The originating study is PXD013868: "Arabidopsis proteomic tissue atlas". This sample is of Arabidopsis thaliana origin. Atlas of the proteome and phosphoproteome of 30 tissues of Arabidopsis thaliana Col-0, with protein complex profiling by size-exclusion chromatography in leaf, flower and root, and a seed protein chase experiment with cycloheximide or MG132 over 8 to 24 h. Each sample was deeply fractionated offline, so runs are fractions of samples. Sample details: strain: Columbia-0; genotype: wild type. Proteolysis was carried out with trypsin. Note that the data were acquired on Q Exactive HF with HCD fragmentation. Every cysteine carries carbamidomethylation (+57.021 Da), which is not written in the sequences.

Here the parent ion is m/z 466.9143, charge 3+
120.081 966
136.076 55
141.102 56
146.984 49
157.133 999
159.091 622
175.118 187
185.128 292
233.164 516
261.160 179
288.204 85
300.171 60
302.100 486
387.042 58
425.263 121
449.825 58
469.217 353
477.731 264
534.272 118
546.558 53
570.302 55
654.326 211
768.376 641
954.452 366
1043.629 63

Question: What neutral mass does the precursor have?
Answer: M = (m/z − 1.00728) × 3 = 1397.721 Da.

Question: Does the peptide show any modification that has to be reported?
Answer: No modification to report.

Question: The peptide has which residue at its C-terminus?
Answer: R = arginine.

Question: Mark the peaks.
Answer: [(175.12, "y1+"), (288.20, "y2+"), (425.26, "y3+"), (654.33, "y5+"), (768.38, "y6+"), (954.45, "y7+"), (477.73, "y7++"), (534.27, "y8++"), (185.13, "b2+"), (469.22, "y7-NH3++"), (157.13, "a2+"), (233.16, "LF-CO internal"), (261.16, "LF internal"), (300.17, "LW internal"), (120.08, "F immonium"), (159.09, "W immonium")]

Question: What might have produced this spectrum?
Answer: ALFLWNNDHIR (prob. 99%)

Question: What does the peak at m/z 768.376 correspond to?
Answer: It is y6+ at m/z 768.376: the last 6 residues (NNDHIR), charge 1+.

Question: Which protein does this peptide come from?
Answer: Serine/threonine protein phosphatase 2A 59 kDa regulatory subunit B' zeta isoform (B'ZETA, Q9LVE2), residues 423 to 433 (not unique: other genes encoding it, 3).

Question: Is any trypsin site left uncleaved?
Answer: None present.

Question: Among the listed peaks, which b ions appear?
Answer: b2.